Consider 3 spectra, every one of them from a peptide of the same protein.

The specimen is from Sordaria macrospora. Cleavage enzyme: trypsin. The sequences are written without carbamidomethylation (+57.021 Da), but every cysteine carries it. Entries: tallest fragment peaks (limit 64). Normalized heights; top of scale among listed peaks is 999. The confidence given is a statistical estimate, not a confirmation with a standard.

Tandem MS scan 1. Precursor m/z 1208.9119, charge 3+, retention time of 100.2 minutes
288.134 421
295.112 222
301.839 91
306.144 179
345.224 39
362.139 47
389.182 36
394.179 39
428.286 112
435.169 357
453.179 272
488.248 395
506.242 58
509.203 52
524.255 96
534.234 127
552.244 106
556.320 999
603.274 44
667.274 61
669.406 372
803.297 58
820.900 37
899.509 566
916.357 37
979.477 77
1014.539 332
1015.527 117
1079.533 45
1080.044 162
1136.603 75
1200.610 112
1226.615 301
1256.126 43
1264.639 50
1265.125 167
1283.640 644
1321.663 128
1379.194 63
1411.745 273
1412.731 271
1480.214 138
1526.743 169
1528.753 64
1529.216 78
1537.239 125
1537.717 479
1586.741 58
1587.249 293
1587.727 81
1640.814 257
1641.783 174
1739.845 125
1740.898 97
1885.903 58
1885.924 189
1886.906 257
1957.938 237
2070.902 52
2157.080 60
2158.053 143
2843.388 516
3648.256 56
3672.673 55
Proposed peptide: GTFM(ox)VDDSDLQEISLAFVNDKGPDDMVLPNGLR
Probability: 0.99
Marked peaks:
ion	m/z
b3-18	288.134
internal FM(ox)	295.112
b3	306.144
y3	345.224
internal M(ox)VD	362.139
b4-64	389.182
internal FM(ox)V	394.179
b4-18	435.169
b4	453.179
b5-64	488.248
internal FM(ox)VD	509.203
a5	524.255
b5-18	534.234
b5	552.244
y5	556.320
b6-64	603.274
b6	667.274
y6	669.406
y15^2	820.900
y8	899.509
y18^2	979.477
y9	1014.539
y20^2	1079.533
y22^2	1200.610
y11	1226.615
y23-17^2	1256.126
y23^2	1264.639
y12	1283.640
y13	1411.745
y14	1526.743
y28-17^2	1528.753
y28^2	1537.239
y15	1640.814
y16	1739.845
y17	1886.906
y26	2843.388

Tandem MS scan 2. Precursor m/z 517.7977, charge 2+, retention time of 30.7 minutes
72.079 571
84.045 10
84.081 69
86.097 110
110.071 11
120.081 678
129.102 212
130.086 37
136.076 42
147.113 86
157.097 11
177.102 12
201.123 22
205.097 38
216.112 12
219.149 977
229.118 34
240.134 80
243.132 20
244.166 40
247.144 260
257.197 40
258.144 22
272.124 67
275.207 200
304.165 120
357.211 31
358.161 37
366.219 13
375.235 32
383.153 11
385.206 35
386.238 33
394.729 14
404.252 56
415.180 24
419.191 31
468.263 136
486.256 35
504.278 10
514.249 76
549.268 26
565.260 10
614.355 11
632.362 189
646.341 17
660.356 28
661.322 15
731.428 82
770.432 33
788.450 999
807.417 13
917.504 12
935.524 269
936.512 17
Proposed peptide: VFGVDLEKK
Probability: 0.99
Marked peaks:
ion	m/z
imm. V	72.079
imm. E-18	84.045
imm. K-17	84.081
imm. L/I	86.097
imm. F	120.081
y1-18	129.102
y1-17	130.086
y1	147.113
internal GV	157.097
internal FG-28	177.102
internal DL-28	201.123
internal FG	205.097
a2	219.149
internal DL	229.118
internal EK-18	240.134
internal LE	243.132
b2	247.144
y2-18	257.197
internal EK	258.144
internal GVD	272.124
y2	275.207
b3	304.165
y6-18^2	357.211
internal DLE	358.161
y6^2	366.219
internal GVDL	385.206
y3-18	386.238
y7^2	394.729
y3	404.252
internal FGVD	419.191
y8^2	468.263
internal DLEK	486.256
y5-18	614.355
y5	632.362
y6	731.428
y7	788.450
y8-18	917.504
y8	935.524

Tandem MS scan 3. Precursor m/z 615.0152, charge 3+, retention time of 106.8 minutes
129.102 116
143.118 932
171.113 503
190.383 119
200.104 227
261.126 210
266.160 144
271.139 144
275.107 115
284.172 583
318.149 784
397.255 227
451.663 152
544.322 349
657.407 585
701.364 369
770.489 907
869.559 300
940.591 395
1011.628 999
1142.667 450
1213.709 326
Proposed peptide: AVM(ox)LAQAMAAVILFLHK
Probability: 0.99
Marked peaks:
ion	m/z
y1-18	129.102
a2	143.118
b2	171.113
internal AQ	200.104
internal M(ox)L	261.126
y2-18	266.160
internal AQA	271.139
y2	284.172
b3	318.149
y3	397.255
y4	544.322
y5	657.407
b7	701.364
y6	770.489
y7	869.559
y8	940.591
y9	1011.628
y10	1142.667
y11	1213.709

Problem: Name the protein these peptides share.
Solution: Uncharacterized protein (SMACR_08935, A0A8S8ZPW9).

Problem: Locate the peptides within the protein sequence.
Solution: VFGVDLEKK (45-53), AVMLAQAMAAVILFLHK (451-467), GTFMVDDSDLQEISLAFVNDKGPDDMVLPNGLR (554-586).

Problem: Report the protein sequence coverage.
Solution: 59 of its 591 residues (10%).